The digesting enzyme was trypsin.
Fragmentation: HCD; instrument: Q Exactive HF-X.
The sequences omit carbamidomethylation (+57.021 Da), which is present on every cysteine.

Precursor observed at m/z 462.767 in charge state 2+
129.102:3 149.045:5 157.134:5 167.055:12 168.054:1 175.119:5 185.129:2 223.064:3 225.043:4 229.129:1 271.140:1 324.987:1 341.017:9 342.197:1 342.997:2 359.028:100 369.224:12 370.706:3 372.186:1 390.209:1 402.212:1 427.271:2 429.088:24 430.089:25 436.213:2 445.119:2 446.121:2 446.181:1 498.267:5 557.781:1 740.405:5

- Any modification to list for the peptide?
  Yes, report a diglycine remnant of ubiquitin on K3.

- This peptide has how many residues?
  Residues: 7.

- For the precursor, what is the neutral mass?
  Computed: 923.519 Da. Method: (m/z − 1.00728) × 2.

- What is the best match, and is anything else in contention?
  ALK[+114.0429]EPPR 99%

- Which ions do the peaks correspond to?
  a2	157.134
y1	175.119
b2	185.129
y3	369.224
y5²⁺	370.706
y4	498.267
y5	740.405

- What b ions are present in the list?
  b2.

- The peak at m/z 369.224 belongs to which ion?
  Ion y3 is the peak at m/z 369.224: the last 3 residues (PPR), charge 1+.

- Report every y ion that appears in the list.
  y1, y3, y4 and y5.

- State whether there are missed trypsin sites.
  Count: 0.